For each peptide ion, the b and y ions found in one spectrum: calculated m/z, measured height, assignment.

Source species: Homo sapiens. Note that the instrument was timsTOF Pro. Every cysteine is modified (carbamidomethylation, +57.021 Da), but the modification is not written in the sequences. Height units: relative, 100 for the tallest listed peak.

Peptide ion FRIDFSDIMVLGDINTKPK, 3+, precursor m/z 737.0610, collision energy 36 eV
441.21 65 b7(2+)
493.29 71 y9(2+)
497.75 45 b8(2+)
542.82 76 y10(2+)
563.27 59 b9(2+)
587.35 45 y5
612.81 88 b10(2+)
679.36 38 b5
700.44 39 y6
755.37 68 b13(2+)
766.39 44 b6
815.46 35 y7
872.48 100 y8
881.42 93 b7
985.57 59 y9
994.50 94 b8
1084.64 41 y10
1125.54 23 b9
1224.61 24 b10

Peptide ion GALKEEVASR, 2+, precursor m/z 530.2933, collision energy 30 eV
333.19 32 y3
432.26 11 y4
499.29 13 b5
561.30 40 y5
628.33 10 b6
690.34 100 y6
727.40 20 b7
818.44 72 y7
931.52 23 y8

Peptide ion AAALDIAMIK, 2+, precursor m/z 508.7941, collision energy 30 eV
391.24 57 y3
555.31 37 b6
575.36 35 y5
690.39 100 y6
803.47 36 y7
874.51 86 y8

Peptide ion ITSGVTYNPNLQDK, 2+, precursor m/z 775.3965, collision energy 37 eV
359.19 69 b4
458.26 89 b5
503.28 91 y4
617.33 77 y5
714.38 90 y6
828.42 100 y7
836.41 94 b8
991.48 95 y8
1047.51 25 b10
1092.53 74 y9
1335.65 100 y12

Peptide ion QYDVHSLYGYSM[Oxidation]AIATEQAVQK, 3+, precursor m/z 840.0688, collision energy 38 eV
275.17 65 y2
445.28 100 y4
573.34 87 y5
603.31 66 y11(2+)
613.78 92 b10(2+)
643.28 62 b5
646.83 36 y12(2+)
702.38 53 y6
728.36 67 y13(2+)
730.32 30 b6
730.81 66 b12(2+)
766.33 85 b13(2+)
803.43 46 y7
843.40 50 b7
874.46 67 y8
987.55 52 y9
1006.46 32 b8
1037.46 51 b18(2+)
1058.58 6 y10
1205.62 26 y11
1226.55 84 b10
1313.58 22 b11

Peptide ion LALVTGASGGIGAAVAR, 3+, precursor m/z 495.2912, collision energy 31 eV
416.26 100 y4
498.33 15 b5
544.30 96 y13(2+)
544.32 59 y6
555.35 40 b6
657.40 68 y7
714.43 41 y8
771.45 72 y9
827.46 35 b10
858.48 57 y10
929.52 35 y11
986.54 19 y12
1087.59 32 y13

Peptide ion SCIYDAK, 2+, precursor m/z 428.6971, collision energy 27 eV
218.15 100 y2
333.18 66 y3
496.24 65 y4
524.22 78 b4
609.32 32 y5
639.24 74 b5
710.28 77 b6